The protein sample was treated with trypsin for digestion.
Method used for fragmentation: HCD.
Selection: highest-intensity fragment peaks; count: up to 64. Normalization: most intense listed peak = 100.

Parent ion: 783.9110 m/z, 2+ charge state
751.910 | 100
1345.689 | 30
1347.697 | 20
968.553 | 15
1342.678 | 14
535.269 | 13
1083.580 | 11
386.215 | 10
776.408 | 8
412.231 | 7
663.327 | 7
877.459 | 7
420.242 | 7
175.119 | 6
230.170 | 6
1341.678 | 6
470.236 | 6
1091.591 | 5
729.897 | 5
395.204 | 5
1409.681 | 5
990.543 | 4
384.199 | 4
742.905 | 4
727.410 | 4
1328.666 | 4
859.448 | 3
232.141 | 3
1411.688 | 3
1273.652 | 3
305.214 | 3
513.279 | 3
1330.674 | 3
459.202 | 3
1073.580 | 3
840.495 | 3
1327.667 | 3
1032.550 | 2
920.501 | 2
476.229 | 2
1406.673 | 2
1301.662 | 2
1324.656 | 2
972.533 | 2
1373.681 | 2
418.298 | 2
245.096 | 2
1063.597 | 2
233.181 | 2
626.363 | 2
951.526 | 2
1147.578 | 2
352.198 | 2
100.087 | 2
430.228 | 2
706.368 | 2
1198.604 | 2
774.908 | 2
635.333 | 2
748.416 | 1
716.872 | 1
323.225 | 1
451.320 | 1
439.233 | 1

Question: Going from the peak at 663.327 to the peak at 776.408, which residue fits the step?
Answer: They sit 113.081 apart, and that matches leucine or isoleucine (L/I) (residue mass 113.084).

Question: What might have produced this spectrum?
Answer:
1. (+304.21)-DDQLTLTPM(+15.99)GR | very high, 99%

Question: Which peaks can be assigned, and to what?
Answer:
175.119	y1
232.141	y2
305.214	whole tag
412.231	y4-CH4SO
420.242	b1
459.202	y4-NH3
476.229	y4
513.279	y5-CH4SO
535.269	b2
626.363	y6-CH4SO
635.333	a3
663.327	b3
727.410	y7-CH4SO
748.416	a4
751.910	precursor-CH4SO 2+
774.908	precursor-H2O 2+
776.408	b4
840.495	y8-CH4SO
859.448	b5-H2O
877.459	b5
968.553	y9-CH4SO
972.533	b6-H2O
990.543	b6
1032.550	y9
1063.597	a7
1073.580	b7-H2O
1083.580	y10-CH4SO
1091.591	b7
1147.578	y10

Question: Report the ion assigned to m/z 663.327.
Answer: Ion: b3. m/z: 663.327. Corresponds to the first 3 residues (DDQ), charge 1+.

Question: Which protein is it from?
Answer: ATP-dependent RNA helicase DHX33 (DHX33, Q9H6R0, Homo sapiens), residues 485 to 495.

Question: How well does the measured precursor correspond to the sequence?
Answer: Expected m/z 783.9095; deviation +1.9 ppm.

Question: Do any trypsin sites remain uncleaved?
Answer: None present.